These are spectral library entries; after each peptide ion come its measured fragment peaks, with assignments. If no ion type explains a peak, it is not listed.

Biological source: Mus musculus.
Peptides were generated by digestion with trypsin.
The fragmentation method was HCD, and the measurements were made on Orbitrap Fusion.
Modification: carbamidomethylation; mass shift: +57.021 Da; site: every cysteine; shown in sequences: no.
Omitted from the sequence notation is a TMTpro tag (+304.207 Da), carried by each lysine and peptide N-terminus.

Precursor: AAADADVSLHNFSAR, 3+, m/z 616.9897
```
'110.07','47' (immonium H)
'112.09','4' (immonium R-NH3)
'120.08','11' (immonium F)
'175.12','23' (y1)
'187.07','14' (internal-AD)
'187.11','6' (internal-VS)
'251.15','6' (internal-LH)
'305.22','7' (tag ion)
'333.19','10' (y3)
'366.18','52' (y6^2)
'376.25','22' (b1)
'422.73','15' (y7^2)
'447.29','27' (b2)
'466.24','11' (y8^2)
'480.26','19' (y4)
'515.78','11' (y9^2)
'518.33','21' (b3)
'594.30','68' (y5)
'633.36','56' (b4)
'731.36','64' (y6)
'819.42','100' (b6)
'844.44','28' (y7)
'918.49','10' (b7)
'931.48','64' (y8)
'987.51','17' (b8-H2O)
'1005.52','16' (b8)
'1030.54','9' (y9)
'1100.59','6' (b9-H2O)
'1216.60','7' (y11)
'1331.64','11' (y12)
'1473.71','8' (y14)
```
Confidence in the match: confident